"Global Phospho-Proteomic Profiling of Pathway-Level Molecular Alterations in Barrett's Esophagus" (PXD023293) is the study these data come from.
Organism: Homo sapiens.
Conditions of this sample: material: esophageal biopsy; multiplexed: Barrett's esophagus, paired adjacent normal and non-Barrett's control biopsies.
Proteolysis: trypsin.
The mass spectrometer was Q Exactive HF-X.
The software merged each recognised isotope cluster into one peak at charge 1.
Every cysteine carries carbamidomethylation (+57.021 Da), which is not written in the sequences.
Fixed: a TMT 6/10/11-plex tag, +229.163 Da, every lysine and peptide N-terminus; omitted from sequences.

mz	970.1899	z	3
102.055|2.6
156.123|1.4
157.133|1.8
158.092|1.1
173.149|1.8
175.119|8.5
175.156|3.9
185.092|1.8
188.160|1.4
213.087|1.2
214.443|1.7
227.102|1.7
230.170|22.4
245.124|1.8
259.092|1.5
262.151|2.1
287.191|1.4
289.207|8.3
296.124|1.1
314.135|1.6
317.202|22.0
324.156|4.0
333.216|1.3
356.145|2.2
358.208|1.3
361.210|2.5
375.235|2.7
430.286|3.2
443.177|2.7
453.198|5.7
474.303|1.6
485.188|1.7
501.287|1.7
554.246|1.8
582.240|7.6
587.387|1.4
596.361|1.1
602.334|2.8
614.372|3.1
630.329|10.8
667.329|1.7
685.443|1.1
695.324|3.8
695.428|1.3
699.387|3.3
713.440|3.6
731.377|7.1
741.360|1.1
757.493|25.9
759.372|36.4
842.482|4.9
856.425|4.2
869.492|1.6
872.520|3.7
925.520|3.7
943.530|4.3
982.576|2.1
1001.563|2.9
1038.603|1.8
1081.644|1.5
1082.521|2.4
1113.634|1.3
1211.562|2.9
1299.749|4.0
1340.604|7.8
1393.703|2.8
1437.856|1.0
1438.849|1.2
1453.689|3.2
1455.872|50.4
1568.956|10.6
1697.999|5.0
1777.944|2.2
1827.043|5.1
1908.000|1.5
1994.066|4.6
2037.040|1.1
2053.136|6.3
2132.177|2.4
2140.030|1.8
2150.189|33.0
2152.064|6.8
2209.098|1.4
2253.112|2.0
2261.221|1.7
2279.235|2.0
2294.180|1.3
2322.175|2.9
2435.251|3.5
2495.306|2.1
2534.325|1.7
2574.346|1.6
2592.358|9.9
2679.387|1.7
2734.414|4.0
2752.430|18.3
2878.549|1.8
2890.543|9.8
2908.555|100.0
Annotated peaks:
mz,ion
175.119,y1
262.151,y2
375.235,y3
474.303,y4
587.387,y5
757.493,y7
872.520,y8
1001.563,y9
1455.872,y11
1568.956,y12
1697.999,y13
1827.043,y14
2053.136,y16
2150.189,y17
2279.235,y18
2495.306,y20
2592.358,y21
317.202,b1
501.287,b3
630.329,b4
759.372,b5
856.425,b6
1082.521,b8
1211.562,b9
1340.604,b10
1453.689,b11
1908.000,b13
2037.040,b14
2152.064,b15
2209.098,b16
2322.175,b17
2435.251,b18
2534.325,b19
158.092,y1-NH3
245.124,y2-NH3
358.208,y3-NH3
1437.856,y11-H2O
1438.849,y11-NH3
2132.177,y17-H2O
2261.221,y18-H2O
2574.346,y21-H2O
741.360,b5-H2O
289.207,a1
602.334,a4
731.377,a5
2294.180,a17
2908.555,parent
185.092,internal PS
227.102,internal EP
259.092,internal EE
296.124,internal PSE-H2O
314.135,internal PSE
324.156,internal EPP
356.145,internal EEP
443.177,internal PSEE
453.198,internal EEPP
485.188,internal PEEE
582.240,internal PPEEE
695.324,internal PPEEEI
699.387,internal PKED
869.492,internal PKEDGI
102.055,imm E
230.170,whole tag
Proposed sequence: SPSEEPPEEEIPKEDGILVLSR 99%
Mods: only the fixed ones; Formula: C122[13C]8H212N28[15N]2O44; Intensity explained: 82%; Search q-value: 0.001; Source protein: Protein disulfide-isomerase A2 (PDIA2, Q13087); Protein's organism: Homo sapiens; Precursor neutral mass: 2907.548 Da; Order not shown by the fragments: P7-E8, P12-K13